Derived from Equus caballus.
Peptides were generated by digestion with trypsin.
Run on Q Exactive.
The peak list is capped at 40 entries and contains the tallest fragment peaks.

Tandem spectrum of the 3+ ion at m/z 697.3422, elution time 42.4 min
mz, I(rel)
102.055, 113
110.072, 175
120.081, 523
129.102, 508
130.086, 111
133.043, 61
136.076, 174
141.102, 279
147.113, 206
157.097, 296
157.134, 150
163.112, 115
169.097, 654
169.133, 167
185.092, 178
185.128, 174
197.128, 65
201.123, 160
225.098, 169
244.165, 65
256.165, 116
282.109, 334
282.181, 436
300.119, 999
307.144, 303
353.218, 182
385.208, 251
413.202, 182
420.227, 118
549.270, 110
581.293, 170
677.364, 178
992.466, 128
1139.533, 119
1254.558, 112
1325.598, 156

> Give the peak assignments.
147.113: y(1)+; 307.144: y(2)+; 420.227: y(3)+; 549.270: y(4)+; 677.364: y(5)+; 992.466: y(8)+; 1139.533: y(9)+; 1254.558: y(10)+; 1325.598: y(11)+; 185.092: b(2)+; 300.119: b(3)+; 413.202: b(4)+; 581.293: b(6)+; 129.102: y(1)-H2O+; 130.086: y(1)-NH3+; 282.109: b(3)-H2O+; 157.097: a(2)+; 385.208: a(4)+; 141.102: internal PA-CO; 157.134: internal AL-CO; 169.097: internal PA; 185.128: internal AL; 256.165: internal ALA; 282.181: internal LPA; 353.218: internal PALA; 102.055: imm. E; 120.081: imm. F; 133.043: imm. C(cam)

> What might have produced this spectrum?
PSDLPALAADFAEDKEIC(cam)K
Conf.: confident, 99%
Lower-ranked matches: none in contention

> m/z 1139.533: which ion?
The m/z 1139.533 peak is y(9)+, meaning the last 9 residues (FAEDKEICK), charge 1+.

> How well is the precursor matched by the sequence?
The error is +0.5 ppm relative to the theoretical m/z of 697.3419.

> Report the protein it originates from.
Albumin (ALB, P35747), residues 322 to 340.